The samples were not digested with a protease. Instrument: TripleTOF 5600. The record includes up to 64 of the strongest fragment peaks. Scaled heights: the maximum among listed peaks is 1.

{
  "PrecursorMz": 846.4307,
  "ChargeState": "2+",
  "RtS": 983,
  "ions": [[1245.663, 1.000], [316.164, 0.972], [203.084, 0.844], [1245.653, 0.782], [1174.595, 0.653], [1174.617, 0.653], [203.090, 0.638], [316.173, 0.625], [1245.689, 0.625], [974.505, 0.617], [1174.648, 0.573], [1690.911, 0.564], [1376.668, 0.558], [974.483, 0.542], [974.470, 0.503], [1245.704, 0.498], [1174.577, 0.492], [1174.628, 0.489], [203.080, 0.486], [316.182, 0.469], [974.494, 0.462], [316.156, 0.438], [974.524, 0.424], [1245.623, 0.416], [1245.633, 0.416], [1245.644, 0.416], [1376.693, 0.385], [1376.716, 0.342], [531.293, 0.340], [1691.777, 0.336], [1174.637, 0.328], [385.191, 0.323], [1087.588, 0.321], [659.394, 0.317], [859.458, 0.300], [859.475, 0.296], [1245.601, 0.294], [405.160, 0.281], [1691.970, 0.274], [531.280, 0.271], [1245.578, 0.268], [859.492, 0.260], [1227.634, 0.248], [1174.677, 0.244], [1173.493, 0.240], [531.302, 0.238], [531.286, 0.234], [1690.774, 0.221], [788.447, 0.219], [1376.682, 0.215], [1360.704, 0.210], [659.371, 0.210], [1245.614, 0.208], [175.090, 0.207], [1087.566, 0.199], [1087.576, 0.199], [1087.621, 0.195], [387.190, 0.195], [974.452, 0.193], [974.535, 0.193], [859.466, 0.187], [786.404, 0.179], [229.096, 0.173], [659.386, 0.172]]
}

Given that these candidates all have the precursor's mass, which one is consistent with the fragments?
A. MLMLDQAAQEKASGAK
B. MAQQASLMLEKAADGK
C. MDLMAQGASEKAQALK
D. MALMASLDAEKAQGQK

D; MALMASLDAEKAQGQK. Ion types: b and y; matched: 0 for A, 2 for B, 0 for C and 10 for D.

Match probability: 0.99
Annotated peaks:
531.286 y(5)
659.386 y(6)
859.466 y(8)
974.494 y(9)
1087.576 y(10)
1174.617 y(11)
1245.644 y(12)
1376.682 y(13)
203.084 b(2)
316.173 b(3)
1227.634 y(12)-H2O
175.090 a(2)